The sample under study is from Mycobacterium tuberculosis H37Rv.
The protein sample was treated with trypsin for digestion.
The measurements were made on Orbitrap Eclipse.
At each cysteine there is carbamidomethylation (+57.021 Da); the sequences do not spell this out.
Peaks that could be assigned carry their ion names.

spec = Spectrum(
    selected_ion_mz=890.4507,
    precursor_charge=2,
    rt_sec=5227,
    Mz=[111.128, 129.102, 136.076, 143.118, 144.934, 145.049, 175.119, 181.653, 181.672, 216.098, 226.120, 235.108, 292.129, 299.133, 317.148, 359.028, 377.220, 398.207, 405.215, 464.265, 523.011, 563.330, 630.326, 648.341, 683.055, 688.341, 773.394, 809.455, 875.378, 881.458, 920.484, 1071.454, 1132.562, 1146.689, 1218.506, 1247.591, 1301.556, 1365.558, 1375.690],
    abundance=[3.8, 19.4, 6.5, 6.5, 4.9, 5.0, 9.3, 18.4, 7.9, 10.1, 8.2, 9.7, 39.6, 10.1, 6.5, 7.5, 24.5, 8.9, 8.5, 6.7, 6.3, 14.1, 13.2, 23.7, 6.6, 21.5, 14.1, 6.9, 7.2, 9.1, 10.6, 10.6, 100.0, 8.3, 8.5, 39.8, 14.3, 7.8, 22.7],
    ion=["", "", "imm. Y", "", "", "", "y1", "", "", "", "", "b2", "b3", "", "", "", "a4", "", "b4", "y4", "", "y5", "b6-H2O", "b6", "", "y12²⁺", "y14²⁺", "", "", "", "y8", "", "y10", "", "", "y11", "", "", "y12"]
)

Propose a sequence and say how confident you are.
YAGIKDPDEIDVFAAR (confident)

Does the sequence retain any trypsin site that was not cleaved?
1, on the C-terminal side of K5.

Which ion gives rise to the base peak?
m/z 1132.562 is assigned as y10, that is, the last 10 residues (PDEIDVFAAR), charge 1+.

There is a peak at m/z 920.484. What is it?
m/z: 920.484 | Ion: y8 | Description: the last 8 residues (EIDVFAAR), charge 1+